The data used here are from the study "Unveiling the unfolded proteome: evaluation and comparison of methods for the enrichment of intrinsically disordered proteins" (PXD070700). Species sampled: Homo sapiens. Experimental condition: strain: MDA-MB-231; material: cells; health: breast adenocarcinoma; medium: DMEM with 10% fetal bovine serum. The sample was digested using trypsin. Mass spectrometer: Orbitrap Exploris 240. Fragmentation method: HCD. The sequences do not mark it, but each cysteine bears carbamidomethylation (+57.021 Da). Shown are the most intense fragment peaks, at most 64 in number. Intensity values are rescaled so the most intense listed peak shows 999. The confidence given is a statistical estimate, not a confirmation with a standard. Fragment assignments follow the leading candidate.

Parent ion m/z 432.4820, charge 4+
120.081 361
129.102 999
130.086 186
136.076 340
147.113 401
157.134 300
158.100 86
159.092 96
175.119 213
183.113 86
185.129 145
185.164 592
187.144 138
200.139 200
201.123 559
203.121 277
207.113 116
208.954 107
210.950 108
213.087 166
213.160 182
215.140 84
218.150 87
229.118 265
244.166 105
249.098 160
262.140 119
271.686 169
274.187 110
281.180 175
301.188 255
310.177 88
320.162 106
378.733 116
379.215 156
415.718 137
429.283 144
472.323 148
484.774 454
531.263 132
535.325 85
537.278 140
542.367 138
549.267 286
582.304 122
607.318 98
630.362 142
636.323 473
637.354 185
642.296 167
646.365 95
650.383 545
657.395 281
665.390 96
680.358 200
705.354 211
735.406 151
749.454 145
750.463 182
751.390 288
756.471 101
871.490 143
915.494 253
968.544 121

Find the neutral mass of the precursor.
(m/z − 1.00728) × 4 = 1725.899 Da.

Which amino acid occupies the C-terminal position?
The residue is lysine (K).

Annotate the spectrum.
y1-H2O+ 129.102, y1-NH3+ 130.086, y1+ 147.113, a2+ 201.123, b2+ 229.118, y2+ 244.166, y5++ 271.686, y3+ 301.188, y7++ 378.733, y4+ 429.283, y9++ 484.774, y5+ 542.367, b6-H2O+ 642.296, y6+ 657.395, b13-NH3++ 705.354, y7+ 756.471, y8+ 871.490, y9+ 968.544

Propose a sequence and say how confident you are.
1. VEGDMKVPDVDIKGPK [confident]

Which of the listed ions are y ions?
y1, y2, y3, y4, y5, y6, y7, y8 and y9.